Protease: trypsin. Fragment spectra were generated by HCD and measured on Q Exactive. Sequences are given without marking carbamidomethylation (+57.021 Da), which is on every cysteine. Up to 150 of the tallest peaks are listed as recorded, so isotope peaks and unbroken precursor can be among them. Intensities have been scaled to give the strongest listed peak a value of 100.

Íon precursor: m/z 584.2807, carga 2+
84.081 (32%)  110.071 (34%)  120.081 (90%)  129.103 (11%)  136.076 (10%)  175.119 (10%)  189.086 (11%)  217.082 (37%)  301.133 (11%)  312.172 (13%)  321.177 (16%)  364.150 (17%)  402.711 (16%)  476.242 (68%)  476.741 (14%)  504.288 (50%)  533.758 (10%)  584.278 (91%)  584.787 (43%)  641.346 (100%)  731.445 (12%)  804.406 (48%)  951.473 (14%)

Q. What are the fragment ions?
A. Imm-H at 110.071 | Imm-F at 120.081 | Imm-Y at 136.076 | y_1 at 175.119 | a_2 at 189.086 | b_2 at 217.082 | y_4-H2O^2 at 312.172 | y_4^2 at 321.177 | b_3 at 364.150 | y_5^2 at 402.711 | y_6^2 at 476.242 | y_6^2+i at 476.741 | y_3 at 504.288 | y_7^2 at 533.758 | prec^2 at 584.278 | y_4 at 641.346 | y_5 at 804.406 | y_6 at 951.473

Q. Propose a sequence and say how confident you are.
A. TDFYHSK(gg)R
P(correct): 99%
Close rivals: none

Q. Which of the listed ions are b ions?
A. b2 and b3.